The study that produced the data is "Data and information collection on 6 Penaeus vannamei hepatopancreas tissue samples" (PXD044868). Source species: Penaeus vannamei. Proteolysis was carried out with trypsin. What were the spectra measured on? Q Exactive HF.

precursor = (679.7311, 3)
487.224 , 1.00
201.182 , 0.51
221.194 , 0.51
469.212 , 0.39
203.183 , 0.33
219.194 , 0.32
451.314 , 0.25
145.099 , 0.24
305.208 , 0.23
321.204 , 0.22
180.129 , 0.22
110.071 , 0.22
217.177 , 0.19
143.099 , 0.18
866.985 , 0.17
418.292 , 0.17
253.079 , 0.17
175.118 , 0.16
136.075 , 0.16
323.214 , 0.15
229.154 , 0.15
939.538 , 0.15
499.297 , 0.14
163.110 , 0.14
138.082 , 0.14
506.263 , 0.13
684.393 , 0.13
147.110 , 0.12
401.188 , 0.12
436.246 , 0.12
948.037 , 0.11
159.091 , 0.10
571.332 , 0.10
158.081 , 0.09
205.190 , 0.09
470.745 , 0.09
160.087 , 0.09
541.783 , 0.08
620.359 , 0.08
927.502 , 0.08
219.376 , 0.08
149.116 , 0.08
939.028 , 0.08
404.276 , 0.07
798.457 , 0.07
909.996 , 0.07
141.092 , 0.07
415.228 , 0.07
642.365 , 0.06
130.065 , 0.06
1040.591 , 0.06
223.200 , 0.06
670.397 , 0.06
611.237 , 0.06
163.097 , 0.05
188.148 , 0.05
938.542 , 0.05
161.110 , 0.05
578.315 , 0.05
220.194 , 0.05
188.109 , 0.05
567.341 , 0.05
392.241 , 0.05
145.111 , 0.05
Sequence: (itraq8)-MK(itraq8)ELEQVWRPL
Confidence: good
Error: +0.6 ppm | Share of listed intensity explained: 11% | Bond coverage: 7 of 10 | From protein: Heat shock protein 70 kDa (C7M84_020139, A0A3R7PWV9) | Protein positions: 344-354 | Organism: Penaeus vannamei | Neutral mass: 2036.171 Da | Termini: one end was not made by the enzyme | Residues whose order the peaks leave open: K2-E3, W8-R9, P10-L11
Ions assigned:
- 159.091: immonium W
- 229.154: y2
- 436.246: b1
- 499.297: b3^2
- 571.332: y4
- 620.359: b5^2
- 670.397: y5
- 684.393: b6^2
- 798.457: y6
- 927.502: y7
- 1040.591: y8